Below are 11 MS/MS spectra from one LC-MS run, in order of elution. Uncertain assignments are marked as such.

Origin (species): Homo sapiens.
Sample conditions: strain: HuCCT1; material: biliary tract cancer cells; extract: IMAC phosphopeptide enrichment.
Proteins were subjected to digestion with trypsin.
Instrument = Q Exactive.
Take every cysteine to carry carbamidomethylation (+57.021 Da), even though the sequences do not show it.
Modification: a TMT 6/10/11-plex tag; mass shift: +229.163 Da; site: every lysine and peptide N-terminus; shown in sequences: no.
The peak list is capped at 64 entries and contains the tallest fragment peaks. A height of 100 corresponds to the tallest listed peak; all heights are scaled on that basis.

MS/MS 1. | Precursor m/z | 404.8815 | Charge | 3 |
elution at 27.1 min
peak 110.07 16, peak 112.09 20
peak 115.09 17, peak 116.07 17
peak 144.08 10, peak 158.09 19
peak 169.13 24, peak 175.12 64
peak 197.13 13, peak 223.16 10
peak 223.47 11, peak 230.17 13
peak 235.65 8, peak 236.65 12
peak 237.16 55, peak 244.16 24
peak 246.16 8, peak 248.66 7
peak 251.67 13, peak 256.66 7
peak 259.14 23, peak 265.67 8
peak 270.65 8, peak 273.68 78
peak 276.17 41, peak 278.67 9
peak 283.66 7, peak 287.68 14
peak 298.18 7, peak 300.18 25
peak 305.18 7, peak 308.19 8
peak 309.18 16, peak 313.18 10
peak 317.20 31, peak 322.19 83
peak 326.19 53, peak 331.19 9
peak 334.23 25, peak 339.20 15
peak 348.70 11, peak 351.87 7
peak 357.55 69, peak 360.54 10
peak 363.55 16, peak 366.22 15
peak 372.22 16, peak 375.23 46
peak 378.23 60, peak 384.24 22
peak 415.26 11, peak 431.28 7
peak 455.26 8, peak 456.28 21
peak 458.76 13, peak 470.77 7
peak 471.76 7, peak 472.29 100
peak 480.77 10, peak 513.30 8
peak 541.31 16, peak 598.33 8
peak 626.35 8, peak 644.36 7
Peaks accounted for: 175.12 (y1 +R), 276.17 (y2 +T), 375.23 (y3 +V), 472.29 (y4 +P), 236.65 (y4^2), 317.20 (b1 +S), 237.16 (b2^2 +R), 287.68 (b3^2 +T), 158.09 (y1-17), 259.14 (y2-17), 455.26 (y4-17), 541.31 (y5-98), 456.28 (b2-17), 278.67 (b3-18^2), 322.19 (b4-98^2), 470.77 (b7-98^2), 372.22 (p-98^3), 169.13 (int PV-28), 197.13 (int PV), 298.18 (int PVT), 112.09 (Imm-R-17), 230.17 (intact tag)
Candidates:
  SRTS(+79.97)PVTR | fairly high
Error: +0.0 ppm; Protein: Serine/arginine repetitive matrix protein 2 (SRRM2, Q9UQ35); Precursor neutral mass: 1211.623 Da

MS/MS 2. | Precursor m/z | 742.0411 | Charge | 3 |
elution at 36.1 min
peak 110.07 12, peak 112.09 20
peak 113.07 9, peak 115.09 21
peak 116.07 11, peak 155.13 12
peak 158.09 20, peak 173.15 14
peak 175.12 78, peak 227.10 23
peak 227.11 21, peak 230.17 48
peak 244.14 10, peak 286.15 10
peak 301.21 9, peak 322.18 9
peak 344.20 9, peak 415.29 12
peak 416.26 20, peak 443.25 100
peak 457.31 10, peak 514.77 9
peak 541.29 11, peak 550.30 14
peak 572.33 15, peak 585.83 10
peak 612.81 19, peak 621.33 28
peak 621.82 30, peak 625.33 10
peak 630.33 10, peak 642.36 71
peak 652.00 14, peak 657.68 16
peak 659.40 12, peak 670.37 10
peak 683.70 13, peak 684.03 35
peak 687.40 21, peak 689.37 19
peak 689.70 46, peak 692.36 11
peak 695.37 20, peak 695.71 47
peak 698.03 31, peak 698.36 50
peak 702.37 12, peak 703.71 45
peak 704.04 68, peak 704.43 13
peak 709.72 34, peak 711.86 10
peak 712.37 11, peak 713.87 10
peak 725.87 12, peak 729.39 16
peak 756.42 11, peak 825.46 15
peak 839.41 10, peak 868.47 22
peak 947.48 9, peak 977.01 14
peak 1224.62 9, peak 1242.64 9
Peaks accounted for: 175.12 (y1 +R), 416.26 (y3 +IQ), 642.36 (y5 +PE), 443.25 (y7^2 +SR), 550.30 (y9^2 +VD), 301.21 (b1 +A), 457.31 (b2 +R), 687.40 (b4 +TE), 344.20 (b4^2), 158.09 (y1-17), 286.15 (y2-17), 625.33 (y5-17), 868.47 (y7-17), 541.29 (y9-18^2), 670.37 (b4-17), 756.42 (b5-98), 621.33 (b9-98^2), 659.40 (a4), 112.09 (Imm-R-17), 230.17 (intact tag), 621.82 (b9-98^2 M+1)
Candidates:
  ARTES(+79.97)RDVDSRPEIQR | fairly high
Error: +2.5 ppm; Protein: CKLF-like MARVEL transmembrane domain-containing protein 4 (CMTM4, Q8IZR5); Precursor neutral mass: 2223.101 Da

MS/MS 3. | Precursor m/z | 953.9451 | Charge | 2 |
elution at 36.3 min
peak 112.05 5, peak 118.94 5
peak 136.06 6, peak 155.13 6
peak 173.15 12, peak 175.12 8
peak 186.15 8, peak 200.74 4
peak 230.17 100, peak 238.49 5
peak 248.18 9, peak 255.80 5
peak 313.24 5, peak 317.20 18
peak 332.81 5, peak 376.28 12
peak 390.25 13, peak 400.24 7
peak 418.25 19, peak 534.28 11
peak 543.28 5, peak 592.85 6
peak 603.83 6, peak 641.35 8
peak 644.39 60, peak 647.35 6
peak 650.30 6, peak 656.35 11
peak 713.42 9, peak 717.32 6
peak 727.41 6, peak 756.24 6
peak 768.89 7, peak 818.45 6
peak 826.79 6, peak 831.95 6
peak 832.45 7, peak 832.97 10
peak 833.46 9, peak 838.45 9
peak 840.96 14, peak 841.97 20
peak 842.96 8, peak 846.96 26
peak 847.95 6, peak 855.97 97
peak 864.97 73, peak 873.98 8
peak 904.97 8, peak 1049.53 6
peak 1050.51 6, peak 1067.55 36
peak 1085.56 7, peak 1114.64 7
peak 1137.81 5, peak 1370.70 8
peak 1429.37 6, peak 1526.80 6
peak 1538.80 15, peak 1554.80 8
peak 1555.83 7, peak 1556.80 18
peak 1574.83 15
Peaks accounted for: 376.28 (y1 +K), 644.39 (y4 +PGN), 317.20 (b1 +S), 418.25 (b2 +T), 713.42 (y5-98), 400.24 (b2-18), 641.35 (b5-18), 717.32 (b12-98^2), 390.25 (a2), 904.97 (p-98^2), 230.17 (intact tag)
Candidates:
  STPGSNRS(+79.97)S(+79.97)PGNK | very low
  STPGS(+79.97)NRSS(+79.97)PGNK | very low
  ST(+79.97)PGSNRSS(+79.97)PGNK | very low
  STPGS(+79.97)NRS(+79.97)SPGNK | very low
Precursor neutral mass: 1905.876 Da

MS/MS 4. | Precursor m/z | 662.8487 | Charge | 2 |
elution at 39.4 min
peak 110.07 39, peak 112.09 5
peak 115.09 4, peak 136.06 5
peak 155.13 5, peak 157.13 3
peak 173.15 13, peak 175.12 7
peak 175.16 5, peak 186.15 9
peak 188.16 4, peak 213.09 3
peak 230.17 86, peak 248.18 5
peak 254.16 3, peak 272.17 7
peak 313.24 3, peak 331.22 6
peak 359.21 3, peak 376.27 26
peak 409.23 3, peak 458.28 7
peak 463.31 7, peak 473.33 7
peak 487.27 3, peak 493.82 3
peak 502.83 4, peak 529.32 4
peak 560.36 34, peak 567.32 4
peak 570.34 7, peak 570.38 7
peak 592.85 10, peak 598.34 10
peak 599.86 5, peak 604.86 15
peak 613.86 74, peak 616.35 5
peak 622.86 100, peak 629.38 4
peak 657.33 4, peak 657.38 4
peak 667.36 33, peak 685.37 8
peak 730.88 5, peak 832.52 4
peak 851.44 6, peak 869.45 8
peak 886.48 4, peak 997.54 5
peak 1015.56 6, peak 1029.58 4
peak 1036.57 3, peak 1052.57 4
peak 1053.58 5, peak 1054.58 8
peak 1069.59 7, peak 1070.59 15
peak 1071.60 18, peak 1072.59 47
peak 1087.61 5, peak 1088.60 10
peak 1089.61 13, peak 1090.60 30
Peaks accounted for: 376.27 (y1 +K), 473.33 (y2 +P), 570.38 (y3 +P), 359.21 (b1 +E), 487.27 (b2 +Q), 657.33 (b4-98), 851.44 (b6-98), 331.22 (a1), 613.86 (p-98^2), 230.17 (intact tag)
Candidates:
  EQST(+79.97)PPK | medium
  EQS(+79.97)TPPK | very low
Protein: La-related protein 4B (LARP4B, Q92615); Precursor neutral mass: 1323.683 Da

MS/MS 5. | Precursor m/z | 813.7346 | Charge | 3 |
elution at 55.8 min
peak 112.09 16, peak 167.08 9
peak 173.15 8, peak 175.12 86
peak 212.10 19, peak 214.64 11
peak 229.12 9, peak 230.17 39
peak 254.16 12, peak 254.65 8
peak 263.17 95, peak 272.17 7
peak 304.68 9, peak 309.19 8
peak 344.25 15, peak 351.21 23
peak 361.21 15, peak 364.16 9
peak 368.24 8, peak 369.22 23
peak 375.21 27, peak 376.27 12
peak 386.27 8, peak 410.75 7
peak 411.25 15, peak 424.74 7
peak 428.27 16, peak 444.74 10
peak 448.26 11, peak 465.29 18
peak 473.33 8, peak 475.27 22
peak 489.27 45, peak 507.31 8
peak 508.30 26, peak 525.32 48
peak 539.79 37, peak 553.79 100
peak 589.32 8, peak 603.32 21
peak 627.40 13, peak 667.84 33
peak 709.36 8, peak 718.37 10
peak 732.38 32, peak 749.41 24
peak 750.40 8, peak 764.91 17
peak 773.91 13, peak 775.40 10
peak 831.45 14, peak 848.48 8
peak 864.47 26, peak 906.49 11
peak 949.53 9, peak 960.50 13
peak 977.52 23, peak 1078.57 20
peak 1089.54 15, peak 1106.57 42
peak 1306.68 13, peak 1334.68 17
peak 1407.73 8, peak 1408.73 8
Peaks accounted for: 175.12 (y1 +R), 428.27 (y3 +PR), 214.64 (y3^2), 525.32 (y4 +P), 263.17 (y4^2), 386.27 (b1 +R), 749.41 (b4 +SFE), 375.21 (b4^2), 848.48 (b5 +V), 424.74 (b5^2), 977.52 (b6 +E), 489.27 (b6^2), 1106.57 (b7 +E), 553.79 (b7^2), 603.32 (b8^2 +V), 1334.68 (b9 +E), 667.84 (b9^2), 718.37 (b10^2 +T), 411.25 (y3-17), 507.31 (y4-18), 508.30 (y4-17), 254.65 (y4-17^2), 304.68 (y5-98^2), 906.49 (y8-98), 732.38 (b4-17), 831.45 (b5-17), 960.50 (b6-17), 1089.54 (b7-17), 709.36 (b10-18^2), 949.53 (a6), 1078.57 (a7), 1306.68 (a9), 212.10 (int PN), 229.12 (int EV), 254.16 (int PR), 351.21 (int PPR), 112.09 (Imm-R-17), 230.17 (intact tag)
Candidates:
  RSFEVEEVETPNST(+79.97)PPRR | high
Error: +1.0 ppm; Protein: Septin-9 (SEPTIN9, Q9UHD8); Precursor neutral mass: 2438.182 Da

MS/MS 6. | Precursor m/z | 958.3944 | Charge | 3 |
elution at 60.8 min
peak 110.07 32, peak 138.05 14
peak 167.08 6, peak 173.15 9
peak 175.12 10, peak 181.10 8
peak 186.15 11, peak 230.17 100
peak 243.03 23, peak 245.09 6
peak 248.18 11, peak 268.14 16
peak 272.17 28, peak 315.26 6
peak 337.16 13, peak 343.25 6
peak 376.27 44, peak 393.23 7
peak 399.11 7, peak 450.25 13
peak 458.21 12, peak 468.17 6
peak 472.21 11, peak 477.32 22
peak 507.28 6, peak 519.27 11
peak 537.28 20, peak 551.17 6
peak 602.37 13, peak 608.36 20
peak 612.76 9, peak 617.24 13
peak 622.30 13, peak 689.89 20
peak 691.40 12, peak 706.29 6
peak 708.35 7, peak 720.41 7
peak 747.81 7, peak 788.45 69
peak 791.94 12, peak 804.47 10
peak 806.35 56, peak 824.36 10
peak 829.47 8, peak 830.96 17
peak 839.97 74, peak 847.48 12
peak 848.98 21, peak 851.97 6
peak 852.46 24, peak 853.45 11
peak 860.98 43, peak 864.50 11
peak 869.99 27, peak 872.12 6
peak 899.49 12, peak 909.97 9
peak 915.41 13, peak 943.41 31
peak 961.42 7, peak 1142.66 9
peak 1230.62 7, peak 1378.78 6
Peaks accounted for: 376.27 (y1 +K), 477.32 (y2 +T), 608.36 (y3 +M), 393.23 (b1 +Y), 507.28 (b3 +GG), 622.30 (b4 +D), 824.36 (b6 +SD), 961.42 (b7 +H), 691.40 (y4-64), 788.45 (y5-64), 806.35 (b6-18), 943.41 (b7-18), 472.21 (b7-18^2), 110.07 (Imm-H), 230.17 (intact tag)
Candidates:
  YGGDSDHPS(+79.97)DGETS(+79.97)VQPM(+15.99)MTK | very low
  YGGDS(+79.97)DHPS(+79.97)DGETSVQPM(+15.99)MTK | very low
  YGGDSDHPS(+79.97)DGET(+79.97)SVQPM(+15.99)MTK | very low
  YGGDSDHPSDGET(+79.97)S(+79.97)VQPM(+15.99)MTK | very low
Precursor neutral mass: 2872.161 Da

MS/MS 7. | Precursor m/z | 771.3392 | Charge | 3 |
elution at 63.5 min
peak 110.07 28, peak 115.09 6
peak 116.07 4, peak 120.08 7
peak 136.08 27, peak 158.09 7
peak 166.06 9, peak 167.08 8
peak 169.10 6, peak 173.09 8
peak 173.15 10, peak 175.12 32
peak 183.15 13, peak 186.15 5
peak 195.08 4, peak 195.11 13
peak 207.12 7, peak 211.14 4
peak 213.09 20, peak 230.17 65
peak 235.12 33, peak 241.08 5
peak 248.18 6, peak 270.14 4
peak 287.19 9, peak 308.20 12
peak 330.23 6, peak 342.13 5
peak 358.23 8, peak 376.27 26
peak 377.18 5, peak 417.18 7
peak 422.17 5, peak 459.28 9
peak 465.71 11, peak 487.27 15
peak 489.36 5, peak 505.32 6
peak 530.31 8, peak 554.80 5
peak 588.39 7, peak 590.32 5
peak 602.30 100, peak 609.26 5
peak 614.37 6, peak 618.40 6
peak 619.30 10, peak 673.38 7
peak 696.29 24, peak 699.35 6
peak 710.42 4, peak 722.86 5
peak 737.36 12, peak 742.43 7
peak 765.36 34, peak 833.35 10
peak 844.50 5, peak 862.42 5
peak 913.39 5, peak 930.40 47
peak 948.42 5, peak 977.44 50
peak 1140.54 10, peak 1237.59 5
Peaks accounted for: 175.12 (y1 +R), 377.18 (y3 +SD), 287.19 (b1 +G), 358.23 (b2 +A), 487.27 (b3 +E), 602.30 (b4 +D), 765.36 (b5 +Y), 862.42 (b6 +P), 977.44 (b7 +D), 158.09 (y1-17), 609.26 (y5-98), 696.29 (y6-98), 833.35 (y7-98), 417.18 (y7-98^2), 930.40 (y8-98), 465.71 (y8-98^2), 1140.54 (y10-98), 1237.59 (y11-98), 619.30 (y11-98^2), 330.23 (a2), 459.28 (a3), 737.36 (a5), 183.15 (int PI-28), 195.11 (int PP), 207.12 (int PH-28), 211.14 (int PI), 213.09 (int PD), 235.12 (int PH), 308.20 (int PPI), 110.07 (Imm-H), 136.08 (Imm-Y), 230.17 (intact tag)
Candidates:
  GAEDYPDPPIPHSYS(+79.97)SDR | medium
  GAEDYPDPPIPHS(+79.97)YSSDR | very low
  GAEDYPDPPIPHSYSS(+79.97)DR | very low
Protein: Sorbin and SH3 domain-containing protein 2 (SORBS2, O94875); Precursor neutral mass: 2310.996 Da

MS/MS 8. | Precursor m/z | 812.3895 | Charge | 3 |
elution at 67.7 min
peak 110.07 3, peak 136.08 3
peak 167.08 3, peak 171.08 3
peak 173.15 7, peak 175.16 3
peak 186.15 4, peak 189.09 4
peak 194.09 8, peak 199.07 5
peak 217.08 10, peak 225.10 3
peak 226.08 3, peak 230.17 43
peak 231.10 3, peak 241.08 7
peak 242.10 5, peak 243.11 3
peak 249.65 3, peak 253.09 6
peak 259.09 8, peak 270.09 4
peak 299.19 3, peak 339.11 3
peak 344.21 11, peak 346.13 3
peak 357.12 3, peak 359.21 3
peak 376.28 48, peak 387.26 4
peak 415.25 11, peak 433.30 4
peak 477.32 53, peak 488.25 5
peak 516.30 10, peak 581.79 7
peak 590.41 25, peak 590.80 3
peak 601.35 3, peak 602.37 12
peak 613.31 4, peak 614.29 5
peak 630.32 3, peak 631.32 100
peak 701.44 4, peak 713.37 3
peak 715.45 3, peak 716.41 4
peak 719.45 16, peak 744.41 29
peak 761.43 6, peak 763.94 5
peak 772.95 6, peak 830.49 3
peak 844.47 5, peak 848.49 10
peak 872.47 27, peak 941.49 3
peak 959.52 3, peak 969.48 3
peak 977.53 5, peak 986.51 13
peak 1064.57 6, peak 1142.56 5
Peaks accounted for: 376.28 (y1 +K), 477.32 (y2 +T), 590.41 (y3 +L), 719.45 (y4 +E), 848.49 (y5 +E), 977.53 (y6 +E), 1064.57 (y7 +S), 344.21 (b1 +N), 415.25 (b2 +A), 516.30 (b3 +T), 631.32 (b4 +D), 744.41 (b5 +L), 872.47 (b6 +Q), 986.51 (b7 +N), 701.44 (y4-18), 959.52 (y6-18), 613.31 (b4-18), 614.29 (b4-17), 969.48 (b7-17), 1142.56 (b9-98), 387.26 (a2), 716.41 (a5), 844.47 (a6), 189.09 (int TD-28), 199.07 (int TD-18), 217.08 (int TD), 231.10 (int EE-28), 241.08 (int EE-18), 243.11 (int QN), 259.09 (int EE), 346.13 (int SEE), 230.17 (intact tag)
Candidates:
  NATDLQNSS(+79.97)MSEEELTK | low
  NATDLQNS(+79.97)SMSEEELTK | very low
Protein: Peroxisomal biogenesis factor 19 (PEX19, P40855); Precursor neutral mass: 2434.147 Da

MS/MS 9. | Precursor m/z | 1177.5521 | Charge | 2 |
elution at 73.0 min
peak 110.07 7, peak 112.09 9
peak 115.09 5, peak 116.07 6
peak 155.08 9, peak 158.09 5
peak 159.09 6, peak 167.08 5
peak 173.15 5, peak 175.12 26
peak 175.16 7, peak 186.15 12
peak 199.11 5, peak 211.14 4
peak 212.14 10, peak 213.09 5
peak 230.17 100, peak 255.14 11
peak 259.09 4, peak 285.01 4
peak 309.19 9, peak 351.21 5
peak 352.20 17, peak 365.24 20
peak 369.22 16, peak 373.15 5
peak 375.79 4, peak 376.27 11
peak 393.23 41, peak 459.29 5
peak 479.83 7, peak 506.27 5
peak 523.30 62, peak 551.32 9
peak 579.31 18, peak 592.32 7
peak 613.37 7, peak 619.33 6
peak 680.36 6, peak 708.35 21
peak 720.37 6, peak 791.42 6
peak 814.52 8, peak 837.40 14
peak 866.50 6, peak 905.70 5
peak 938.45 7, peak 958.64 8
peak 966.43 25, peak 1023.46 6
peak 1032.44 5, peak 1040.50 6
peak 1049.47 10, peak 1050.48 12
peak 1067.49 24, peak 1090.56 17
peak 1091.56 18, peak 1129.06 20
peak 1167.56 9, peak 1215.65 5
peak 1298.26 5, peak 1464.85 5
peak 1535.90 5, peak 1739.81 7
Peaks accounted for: 175.12 (y1 +R), 369.22 (y3 +PP), 523.30 (y5 +PG), 393.23 (b1 +Y), 579.31 (b2 +W), 708.35 (b3 +E), 837.40 (b4 +E), 966.43 (b5 +E), 1067.49 (b6 +T), 158.09 (y1-17), 255.14 (y2-17), 351.21 (y3-18), 352.20 (y3-17), 506.27 (y5-17), 592.32 (y6-98), 720.37 (y8-98), 791.42 (y9-98), 1090.56 (y12-98), 1049.47 (b6-18), 365.24 (a1), 551.32 (a2), 680.36 (a3), 938.45 (a5), 155.08 (int PG), 199.11 (int PT), 259.09 (int EE), 112.09 (Imm-R-17), 159.09 (Imm-W), 230.17 (intact tag), 1050.48 (b6-18 M+1), 1091.56 (y12-98 M+1)
Candidates:
  YWEEETVPTTAGAS(+79.97)PGPPR | high
Error: +2.8 ppm; Protein: WD repeat-containing protein 46 (WDR46, O15213); Precursor neutral mass: 2353.090 Da

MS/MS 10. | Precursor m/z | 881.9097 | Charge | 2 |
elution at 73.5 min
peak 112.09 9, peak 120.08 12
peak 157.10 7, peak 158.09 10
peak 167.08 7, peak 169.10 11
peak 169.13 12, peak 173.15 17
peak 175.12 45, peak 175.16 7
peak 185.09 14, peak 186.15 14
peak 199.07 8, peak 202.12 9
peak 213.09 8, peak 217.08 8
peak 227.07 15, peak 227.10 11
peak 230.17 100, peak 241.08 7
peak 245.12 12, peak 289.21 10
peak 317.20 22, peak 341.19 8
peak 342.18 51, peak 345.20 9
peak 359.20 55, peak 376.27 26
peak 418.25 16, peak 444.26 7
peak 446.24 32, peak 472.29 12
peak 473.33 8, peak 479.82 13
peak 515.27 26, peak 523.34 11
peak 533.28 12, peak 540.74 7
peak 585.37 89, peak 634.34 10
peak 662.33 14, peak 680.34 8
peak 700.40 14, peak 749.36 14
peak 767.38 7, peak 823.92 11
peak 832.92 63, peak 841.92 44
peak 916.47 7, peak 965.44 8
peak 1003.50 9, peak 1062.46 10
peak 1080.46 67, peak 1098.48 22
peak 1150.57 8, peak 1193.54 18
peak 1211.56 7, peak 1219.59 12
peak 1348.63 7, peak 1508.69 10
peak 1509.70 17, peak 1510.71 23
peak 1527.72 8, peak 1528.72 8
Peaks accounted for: 175.12 (y1 +R), 359.20 (y3 +PS), 472.29 (y4 +I), 585.37 (y5 +L), 700.40 (y6 +D), 916.47 (y8 +SE), 317.20 (b1 +S), 446.24 (b2 +E), 533.28 (b3 +S), 680.34 (b4 +F), 158.09 (y1-17), 245.12 (y2-17), 341.19 (y3-18), 342.18 (y3-17), 1219.59 (y11-98), 1348.63 (y12-98), 515.27 (b3-18), 662.33 (b4-18), 749.36 (b5-98), 965.44 (b7-98), 1080.46 (b8-98), 1193.54 (b9-98), 289.21 (a1), 418.25 (a2), 832.92 (p-98^2), 157.10 (int PS-28), 167.08 (int PS-18), 185.09 (int PS), 199.07 (int ES-18), 217.08 (int ES), 112.09 (Imm-R-17), 120.08 (Imm-F), 230.17 (intact tag)
Candidates:
  SESFS(+79.97)SEDLIPSR | low
  SES(+79.97)FSSEDLIPSR | very low
  SESFSS(+79.97)EDLIPSR | very low
Protein: Protein Daple (CCDC88C, Q9P219); Precursor neutral mass: 1761.805 Da

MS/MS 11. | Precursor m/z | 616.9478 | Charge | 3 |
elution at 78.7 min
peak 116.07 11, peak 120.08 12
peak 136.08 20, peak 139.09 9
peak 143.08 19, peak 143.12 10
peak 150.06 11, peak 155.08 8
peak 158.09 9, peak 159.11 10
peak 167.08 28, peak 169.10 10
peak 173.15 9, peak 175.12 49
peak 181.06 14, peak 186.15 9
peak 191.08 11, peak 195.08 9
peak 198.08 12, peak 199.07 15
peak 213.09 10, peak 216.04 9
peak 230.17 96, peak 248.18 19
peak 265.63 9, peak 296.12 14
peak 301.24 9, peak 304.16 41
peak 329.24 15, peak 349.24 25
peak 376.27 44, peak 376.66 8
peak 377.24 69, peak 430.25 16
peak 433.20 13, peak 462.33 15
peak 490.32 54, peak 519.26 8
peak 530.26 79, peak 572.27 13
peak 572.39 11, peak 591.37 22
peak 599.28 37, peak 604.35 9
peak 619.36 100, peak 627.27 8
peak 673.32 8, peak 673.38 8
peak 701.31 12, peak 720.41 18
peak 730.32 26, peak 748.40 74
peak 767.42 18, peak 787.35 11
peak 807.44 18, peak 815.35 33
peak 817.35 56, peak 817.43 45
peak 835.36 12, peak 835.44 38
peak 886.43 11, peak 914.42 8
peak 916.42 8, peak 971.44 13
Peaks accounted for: 175.12 (y1 +R), 304.16 (y2 +E), 433.20 (y3 +E), 530.26 (y4 +P), 265.63 (y4^2), 377.24 (b1 +F), 490.32 (b2 +L), 619.36 (b3 +E), 748.40 (b4 +E), 835.44 (b5 +S), 158.09 (y1-17), 599.28 (y5-98), 730.32 (y6-98), 817.35 (y7-98), 916.42 (y8-98), 817.43 (b5-18), 349.24 (a1), 462.33 (a2), 591.37 (a3), 720.41 (a4), 807.44 (a5), 120.08 (Imm-F), 230.17 (intact tag)
Candidates:
  FLEESVSMS(+79.97)PEER | high
Error: +0.0 ppm; Protein: Ubiquitin carboxyl-terminal hydrolase isozyme L3 (UCHL3, P15374); Precursor neutral mass: 1847.822 Da